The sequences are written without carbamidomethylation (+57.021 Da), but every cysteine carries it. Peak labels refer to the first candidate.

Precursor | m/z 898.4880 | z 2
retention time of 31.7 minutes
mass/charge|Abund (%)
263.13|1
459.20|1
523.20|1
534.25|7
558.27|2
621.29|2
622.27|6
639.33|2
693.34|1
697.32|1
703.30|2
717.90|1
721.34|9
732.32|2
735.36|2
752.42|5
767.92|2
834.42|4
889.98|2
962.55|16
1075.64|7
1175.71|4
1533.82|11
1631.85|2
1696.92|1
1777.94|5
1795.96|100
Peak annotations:
263.13 → b2
459.20 → int TEEV
523.20 → int YTEE
622.27 → b5
639.33 → y5
693.34 → a6
721.34 → b6
752.42 → y6
834.42 → b7
889.98 → parent-NH3^2
962.55 → y8
1075.64 → y9
1533.82 → y13
1631.85 → b14-H2O
1696.92 → y14
1795.96 → parent
Ranking: {"VYTEEVLPLIHFAHK": 0.99}
Modified residues: none
Monoisotopic mass: 1794.9669 Da
Mass error: -3.0 ppm
Intensity explained: 86%
Bond coverage: 7 of 14
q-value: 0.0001
Species: Periconia digitata
Precursor neutral mass: 1794.961 Da
Specificity: one end was not made by the enzyme

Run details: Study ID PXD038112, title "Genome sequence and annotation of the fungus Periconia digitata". The material is from Periconia digitata. Sample conditions: strain: Y3 (CNCM I-4278); material: mycelium. Peptides were produced with trypsin as the protease. These spectra were measured on timsTOF Pro.